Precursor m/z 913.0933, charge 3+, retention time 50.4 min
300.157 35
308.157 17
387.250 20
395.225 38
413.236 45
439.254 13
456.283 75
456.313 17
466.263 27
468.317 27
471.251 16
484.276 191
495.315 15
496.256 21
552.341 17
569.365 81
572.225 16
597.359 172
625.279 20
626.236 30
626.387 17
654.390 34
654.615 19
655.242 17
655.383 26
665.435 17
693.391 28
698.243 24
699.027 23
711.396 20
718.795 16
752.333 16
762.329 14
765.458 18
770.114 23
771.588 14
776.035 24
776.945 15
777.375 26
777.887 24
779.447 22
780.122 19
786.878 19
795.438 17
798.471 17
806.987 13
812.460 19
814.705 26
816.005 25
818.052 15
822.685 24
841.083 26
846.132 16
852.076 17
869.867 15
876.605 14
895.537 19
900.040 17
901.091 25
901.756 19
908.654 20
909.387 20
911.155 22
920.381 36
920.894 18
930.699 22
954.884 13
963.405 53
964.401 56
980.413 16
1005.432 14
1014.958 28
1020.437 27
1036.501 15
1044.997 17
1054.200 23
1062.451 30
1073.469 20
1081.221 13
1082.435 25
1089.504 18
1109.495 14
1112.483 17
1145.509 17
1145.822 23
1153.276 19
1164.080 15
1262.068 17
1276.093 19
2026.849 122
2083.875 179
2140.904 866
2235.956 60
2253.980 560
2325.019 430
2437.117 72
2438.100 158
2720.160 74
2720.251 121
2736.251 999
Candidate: EGILAIGGTSTQSSEGTQHSFSEEER, very likely
Formula: C112H177N33O47; Precursor mass error: +3.9 ppm; Matched intensity: 56%; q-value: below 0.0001; Observed mass: 2736.258 Da; Order not shown by the fragments: E1-G2, S10-G16, T17-Q18, H19-F21, S22-R26
Annotated peaks: [(300.157, "b3"), (395.225, "b4-H2O"), (413.236, "b4"), (456.283, "a5"), (466.263, "b5-H2O"), (484.276, "b5"), (569.365, "a6"), (597.359, "b6"), (625.279, "y10++"), (626.387, "a7"), (654.390, "b7"), (693.391, "b8-H2O"), (711.396, "b8"), (812.460, "b9"), (954.884, "y17-NH3++"), (963.405, "y17++"), (1005.432, "y18-NH3++"), (1020.437, "y8"), (1044.997, "b21++"), (1062.451, "y20-NH3++"), (1276.093, "y24++"), (2026.849, "y18"), (2083.875, "y19"), (2140.904, "y20"), (2235.956, "y21-H2O"), (2253.980, "y21"), (2325.019, "y22"), (2438.100, "y23")]

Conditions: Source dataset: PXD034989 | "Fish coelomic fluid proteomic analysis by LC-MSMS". Enzyme: trypsin. For these measurements the instrument was timsTOF Pro.